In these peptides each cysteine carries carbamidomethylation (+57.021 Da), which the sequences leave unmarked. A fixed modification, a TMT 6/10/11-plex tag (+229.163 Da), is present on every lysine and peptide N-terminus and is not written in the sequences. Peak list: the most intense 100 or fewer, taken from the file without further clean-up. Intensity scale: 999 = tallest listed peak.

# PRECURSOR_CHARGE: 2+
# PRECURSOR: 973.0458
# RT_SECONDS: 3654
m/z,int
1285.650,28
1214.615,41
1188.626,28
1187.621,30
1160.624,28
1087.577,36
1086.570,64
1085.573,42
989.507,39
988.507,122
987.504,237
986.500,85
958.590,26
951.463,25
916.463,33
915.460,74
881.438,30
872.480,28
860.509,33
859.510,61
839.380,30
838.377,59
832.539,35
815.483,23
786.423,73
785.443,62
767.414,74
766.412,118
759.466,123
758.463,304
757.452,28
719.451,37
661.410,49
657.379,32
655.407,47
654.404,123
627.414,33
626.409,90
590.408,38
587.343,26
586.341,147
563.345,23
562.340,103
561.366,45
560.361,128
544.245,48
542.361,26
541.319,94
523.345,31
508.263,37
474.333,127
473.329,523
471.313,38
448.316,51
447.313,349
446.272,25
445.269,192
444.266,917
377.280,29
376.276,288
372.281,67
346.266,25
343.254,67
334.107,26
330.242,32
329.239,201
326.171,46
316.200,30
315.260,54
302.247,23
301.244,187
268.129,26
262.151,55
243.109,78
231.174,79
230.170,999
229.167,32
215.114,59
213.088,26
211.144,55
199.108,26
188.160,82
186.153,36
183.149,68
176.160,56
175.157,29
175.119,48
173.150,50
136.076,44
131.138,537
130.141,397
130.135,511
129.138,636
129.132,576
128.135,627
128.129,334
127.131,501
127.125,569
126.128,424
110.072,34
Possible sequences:
  VDPIMSDVTPTSPK (prob. 0.99)
PTMs: only the fixed ones
Formula: C80[13C]8H147N17[15N]2O27S
Calculated mass: 1944.0644 Da
Mass error: +6.5 ppm
Explained intensity: 80%
Cleavages seen: 13 of 13
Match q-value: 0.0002
Taxon: Mus musculus
Fragment matches:
126.13 reporter ion
127.13 reporter ion
127.13 reporter ion
128.13 reporter ion
128.14 reporter ion
129.13 reporter ion
129.14 reporter ion
130.14 reporter ion
130.14 reporter ion
131.14 reporter ion
183.15 internal PI-CO
199.11 internal TP
211.14 internal PI
213.09 internal DP
230.17 tag ion
231.17 tag ion M+1
301.24 a1
302.25 a1 M+1
326.17 internal DPI
329.24 b1
330.24 b1 M+1
334.11 internal MSD
376.28 y1
377.28 y1 M+1
444.27 b2
445.27 b2 M+1
446.27 b2 M+2
473.33 y2
474.33 y2 M+1
541.32 b3
544.25 internal PIMSD
560.36 y3
561.37 y3 M+1
626.41 a4
627.41 a4 M+1
654.40 b4
655.41 b4 M+1
661.41 y4
757.45 a5
758.46 y5
759.47 y5 M+1
785.44 b5
859.51 y6
872.48 b6
987.50 b7
988.51 b7 M+1
989.51 b7 M+2
1086.57 b8
1087.58 b8 M+1
1187.62 b9
1188.63 b9 M+1
Probable co-eluting peptide: LQDAEEAVEAVNAK (2+, m/z 973.04): y2 447.31, b2 471.31, b3 586.34, b4 657.38, b5 786.42, y6 860.51, b6 915.46, b7 986.50, b8 1085.57, b9 1214.62, b10 1285.65

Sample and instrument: The sample analysed here came from Mus musculus. enzyme=trypsin. Instrument: Q Exactive HF.